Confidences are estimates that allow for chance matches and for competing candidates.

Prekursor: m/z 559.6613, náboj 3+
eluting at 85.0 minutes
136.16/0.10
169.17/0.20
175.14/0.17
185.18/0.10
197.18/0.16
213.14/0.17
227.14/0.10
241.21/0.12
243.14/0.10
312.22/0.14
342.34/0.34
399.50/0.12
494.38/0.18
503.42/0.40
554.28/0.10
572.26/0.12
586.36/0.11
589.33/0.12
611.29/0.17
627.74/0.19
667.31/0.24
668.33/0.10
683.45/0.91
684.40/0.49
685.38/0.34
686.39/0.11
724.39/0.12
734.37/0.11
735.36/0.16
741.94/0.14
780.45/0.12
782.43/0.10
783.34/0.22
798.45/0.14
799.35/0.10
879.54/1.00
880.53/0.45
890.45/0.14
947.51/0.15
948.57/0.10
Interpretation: (+42.01)-TKDGQILPVPNVVVR - uncertain
Neutral mass: 1675.962 Da
Peak labels: 175.14 is y1, 342.34 is y6++, 554.28 is b5-H2O, 572.26 is b5, 586.36 is y5, 667.31 is b6-H2O, 683.45 is y6, 684.40 is y6 isotope, 780.45 is b7-H2O, 782.43 is y7, 798.45 is b7, 799.35 is b7 isotope, 879.54 is y8, 880.53 is y8 isotope

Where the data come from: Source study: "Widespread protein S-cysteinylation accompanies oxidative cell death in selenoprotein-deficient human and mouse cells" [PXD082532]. Species in the dataset: Homo sapiens and Mus musculus. Experimental condition: extract: in-gel tryptic digest. Cleaved with trypsin. Note that the data were acquired on Orbitrap Fusion Lumos with HCD fragmentation. Fragment masses are of low resolution, good to about 0.5 m/z.